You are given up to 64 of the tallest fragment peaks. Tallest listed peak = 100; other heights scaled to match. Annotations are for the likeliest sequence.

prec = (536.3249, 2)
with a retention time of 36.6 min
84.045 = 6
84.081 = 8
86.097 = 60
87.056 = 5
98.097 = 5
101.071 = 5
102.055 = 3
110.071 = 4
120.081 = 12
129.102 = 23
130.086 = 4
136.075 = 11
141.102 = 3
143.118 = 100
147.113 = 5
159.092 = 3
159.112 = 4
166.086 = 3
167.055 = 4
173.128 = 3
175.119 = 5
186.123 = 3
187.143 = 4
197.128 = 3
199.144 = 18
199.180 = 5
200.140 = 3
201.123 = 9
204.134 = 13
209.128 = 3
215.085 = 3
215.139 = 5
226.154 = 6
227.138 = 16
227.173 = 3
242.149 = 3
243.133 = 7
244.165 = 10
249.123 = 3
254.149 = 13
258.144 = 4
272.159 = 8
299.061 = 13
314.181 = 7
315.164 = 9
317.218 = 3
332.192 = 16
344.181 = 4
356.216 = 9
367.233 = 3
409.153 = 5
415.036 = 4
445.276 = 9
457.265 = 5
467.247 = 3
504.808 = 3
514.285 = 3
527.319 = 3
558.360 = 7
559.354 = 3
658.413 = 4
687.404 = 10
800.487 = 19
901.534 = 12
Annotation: imm. E-H2O 84.045 | imm. K-NH3 84.081 | imm. L/I 86.097 | imm. Q 101.071 | imm. E 102.055 | y1-H2O 129.102 | y1-NH3 130.086 | a1 143.118 | y1 147.113 | y2-H2O 186.123 | internal-TL-CO 187.143 | internal-TL-H2O 197.128 | internal-LI-CO 199.180 | y2 204.134 | internal-TL 215.139 | internal-LI 227.173 | internal-IQ 242.149 | internal-LE 243.133 | a2 244.165 | b2-H2O 254.149 | b2 272.159 | y3-H2O 314.181 | y3-NH3 315.164 | y3 332.192 | internal-TLE 344.181 | internal-LEL 356.216 | b3-H2O 367.233 | y4 445.276 | internal-TLEL 457.265 | b4 514.285 | prec-H2O(2+) 527.319 | y5 558.360 | y6 687.404 | y7 800.487 | y8 901.534
Best hit: [+57.0215]-LTLELIQGK, fairly high
Modifications: carbamidomethylation on the N-terminus
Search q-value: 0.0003
Measured neutral mass: 1070.635 Da

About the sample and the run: The sample was digested using trypsin. Fragmentation by HCD; spectra measured on Q Exactive.